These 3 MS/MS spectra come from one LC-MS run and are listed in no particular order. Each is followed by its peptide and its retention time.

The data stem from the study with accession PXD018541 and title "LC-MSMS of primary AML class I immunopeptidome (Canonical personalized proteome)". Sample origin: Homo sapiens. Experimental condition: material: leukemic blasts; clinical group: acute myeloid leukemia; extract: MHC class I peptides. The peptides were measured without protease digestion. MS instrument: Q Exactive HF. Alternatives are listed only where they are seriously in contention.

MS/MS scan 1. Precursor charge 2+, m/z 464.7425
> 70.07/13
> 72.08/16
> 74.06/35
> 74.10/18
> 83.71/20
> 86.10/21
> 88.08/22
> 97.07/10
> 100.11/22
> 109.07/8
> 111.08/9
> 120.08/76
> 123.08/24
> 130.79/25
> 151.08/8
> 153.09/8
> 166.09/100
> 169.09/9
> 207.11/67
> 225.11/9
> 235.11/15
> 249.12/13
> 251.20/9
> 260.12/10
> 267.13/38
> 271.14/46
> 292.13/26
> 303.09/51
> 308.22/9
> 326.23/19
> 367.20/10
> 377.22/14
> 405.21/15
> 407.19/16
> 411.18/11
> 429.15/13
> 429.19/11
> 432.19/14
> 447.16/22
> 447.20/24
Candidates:
  AYGLVSATF - almost certain, 99%
Identified fragments:
- 166.09: y1 +F
- 267.13: y2 +T
- 235.11: b2 +AY
- 292.13: b3 +G
- 405.21: b4 +L
- 249.12: y2-H2O
- 407.19: y4-H2O
- 207.11: a2
- 377.22: a4
- 260.12: internal-SAT
- 72.08: imm(V)
- 74.06: imm(T)
- 86.10: imm(L/I)
- 120.08: imm(F)
Recorded at 82.8 min

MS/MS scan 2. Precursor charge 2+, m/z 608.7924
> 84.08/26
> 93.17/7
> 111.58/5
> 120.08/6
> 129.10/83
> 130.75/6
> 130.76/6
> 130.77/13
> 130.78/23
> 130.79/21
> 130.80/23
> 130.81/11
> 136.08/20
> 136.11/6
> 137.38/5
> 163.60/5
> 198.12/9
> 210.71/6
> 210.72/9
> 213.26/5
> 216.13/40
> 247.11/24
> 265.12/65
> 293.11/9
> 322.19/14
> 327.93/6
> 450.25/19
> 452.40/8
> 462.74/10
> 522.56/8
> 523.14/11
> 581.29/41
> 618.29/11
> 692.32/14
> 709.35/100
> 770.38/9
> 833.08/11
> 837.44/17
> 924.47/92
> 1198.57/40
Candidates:
  EYSKQMQRF - almost certain, 99%
Identified fragments:
- 322.19: y2 +RF
- 450.25: y3 +Q
- 581.29: y4 +M
- 709.35: y5 +Q
- 837.44: y6 +K
- 924.47: y7 +S
- 462.74: y7++
- 293.11: b2 +EY
- 692.32: y5-NH3
- 618.29: b5-H2O
- 265.12: a2
- 198.12: internal-SK-H2O
- 216.13: internal-SK
- 84.08: imm(K-NH3)
- 120.08: imm(F)
- 136.08: imm(Y)
Recorded at 37.5 min

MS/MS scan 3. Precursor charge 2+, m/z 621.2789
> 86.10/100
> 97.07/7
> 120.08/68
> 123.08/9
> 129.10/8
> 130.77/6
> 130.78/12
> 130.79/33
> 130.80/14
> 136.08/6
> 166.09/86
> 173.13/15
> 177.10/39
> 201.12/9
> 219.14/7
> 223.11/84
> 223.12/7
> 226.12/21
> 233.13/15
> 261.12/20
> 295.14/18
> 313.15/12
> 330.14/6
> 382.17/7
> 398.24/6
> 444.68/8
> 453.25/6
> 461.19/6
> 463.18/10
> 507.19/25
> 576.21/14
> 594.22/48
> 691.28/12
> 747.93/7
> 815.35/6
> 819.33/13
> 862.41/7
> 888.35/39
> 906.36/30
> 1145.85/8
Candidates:
  PYMDSPQSIGF - almost certain, 99%
Identified fragments:
- 166.09: y1 +F
- 223.11: y2 +G
- 261.12: b2 +PY
- 507.19: b4 +MD
- 594.22: b5 +S
- 691.28: b6 +P
- 819.33: b7 +Q
- 906.36: b8 +S
- 576.21: b5-H2O
- 888.35: b8-H2O
- 233.13: a2
- 173.13: internal-SI-CO
- 201.12: internal-SI
- 226.12: internal-PQ
- 295.14: internal-SPQ-H2O
- 313.15: internal-SPQ
- 86.10: imm(L/I)
- 120.08: imm(F)
- 136.08: imm(Y)
Recorded at 82.8 min